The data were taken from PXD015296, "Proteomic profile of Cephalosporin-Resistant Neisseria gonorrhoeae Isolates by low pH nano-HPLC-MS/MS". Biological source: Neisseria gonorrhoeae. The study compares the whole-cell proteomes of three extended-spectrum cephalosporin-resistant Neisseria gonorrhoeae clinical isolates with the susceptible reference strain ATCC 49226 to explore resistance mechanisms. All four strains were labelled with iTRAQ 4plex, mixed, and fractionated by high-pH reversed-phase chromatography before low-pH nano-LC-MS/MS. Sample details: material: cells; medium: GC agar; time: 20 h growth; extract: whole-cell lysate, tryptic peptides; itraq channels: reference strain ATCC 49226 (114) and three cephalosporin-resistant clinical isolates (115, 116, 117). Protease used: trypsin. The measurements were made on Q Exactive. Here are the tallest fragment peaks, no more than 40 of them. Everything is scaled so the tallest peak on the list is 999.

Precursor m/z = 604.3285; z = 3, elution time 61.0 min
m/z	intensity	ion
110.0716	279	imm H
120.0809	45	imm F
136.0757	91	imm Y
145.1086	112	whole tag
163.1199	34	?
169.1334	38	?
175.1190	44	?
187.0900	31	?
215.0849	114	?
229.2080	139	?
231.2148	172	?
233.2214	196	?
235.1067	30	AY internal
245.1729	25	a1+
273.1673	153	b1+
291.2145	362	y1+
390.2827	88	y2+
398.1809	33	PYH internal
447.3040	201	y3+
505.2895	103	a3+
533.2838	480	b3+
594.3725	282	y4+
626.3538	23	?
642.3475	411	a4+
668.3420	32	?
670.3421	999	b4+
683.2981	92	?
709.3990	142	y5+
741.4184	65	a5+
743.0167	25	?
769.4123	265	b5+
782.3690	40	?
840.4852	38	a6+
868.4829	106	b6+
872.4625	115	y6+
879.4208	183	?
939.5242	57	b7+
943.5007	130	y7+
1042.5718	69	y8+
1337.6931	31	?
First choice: (itraq4)-QPYHVVAYDFGVK(itraq4) [very strong]
Formula: C81[13C]6H127N19[15N]2O21 | Calculated monoisotopic mass: 1809.9657 Da | Mass error: -1.1 ppm | Intensity explained: 80% | Bond coverage: 11 of 12 | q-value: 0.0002 | Source protein: Carbamoyl phosphate synthase small chain (carA, Q50983) | Residues: 187-199 | Organism: Neisseria gonorrhoeae | Order taken from the database: P2-Y3